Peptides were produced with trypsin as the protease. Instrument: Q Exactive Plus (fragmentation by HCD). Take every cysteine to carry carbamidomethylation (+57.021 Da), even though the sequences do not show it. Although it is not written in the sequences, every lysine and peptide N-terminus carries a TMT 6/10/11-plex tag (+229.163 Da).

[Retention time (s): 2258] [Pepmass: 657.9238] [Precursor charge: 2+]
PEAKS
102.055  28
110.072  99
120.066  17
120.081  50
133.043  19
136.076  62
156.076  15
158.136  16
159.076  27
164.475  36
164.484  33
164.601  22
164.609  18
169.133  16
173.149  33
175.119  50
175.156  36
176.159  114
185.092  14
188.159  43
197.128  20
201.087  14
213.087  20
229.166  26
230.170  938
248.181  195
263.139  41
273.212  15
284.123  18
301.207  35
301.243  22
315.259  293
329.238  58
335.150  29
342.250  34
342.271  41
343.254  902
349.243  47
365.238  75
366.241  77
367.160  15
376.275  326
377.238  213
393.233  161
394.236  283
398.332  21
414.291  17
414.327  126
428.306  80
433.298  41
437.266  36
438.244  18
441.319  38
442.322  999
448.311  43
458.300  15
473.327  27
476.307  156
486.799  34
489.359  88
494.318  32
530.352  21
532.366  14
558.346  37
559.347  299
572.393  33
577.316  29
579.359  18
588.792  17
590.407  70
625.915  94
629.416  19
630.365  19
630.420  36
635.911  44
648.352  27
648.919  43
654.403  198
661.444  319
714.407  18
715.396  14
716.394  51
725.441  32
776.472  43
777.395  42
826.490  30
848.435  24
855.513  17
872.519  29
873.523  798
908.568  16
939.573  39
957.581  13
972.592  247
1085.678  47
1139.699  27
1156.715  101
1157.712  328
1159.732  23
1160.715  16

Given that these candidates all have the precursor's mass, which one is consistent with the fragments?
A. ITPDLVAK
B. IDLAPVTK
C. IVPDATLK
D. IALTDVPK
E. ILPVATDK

C = IVPDATLK.

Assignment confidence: secure, 99%
What each peak is: y_1 at 376.275, y_2 at 489.359, y_3 at 590.407, y_4 at 661.444, y_5 at 776.472, y_6 at 873.523, y_6^2+ at 437.266, y_7 at 972.592, y_7^2+ at 486.799, b_1 at 343.254, b_2 at 442.322, b_4 at 654.403, b_5 at 725.441, b_6 at 826.490, b_7 at 939.573, y_3-H2O at 572.393, y_6-H2O at 855.513, a_1 at 315.259, a_2 at 414.327, precursor-H2O^2+ at 648.919, int. VP-CO at 169.133, int. PD-CO at 185.092, int. VP at 197.128, int. PD at 213.087, int. PDA at 284.123, whole tag at 230.170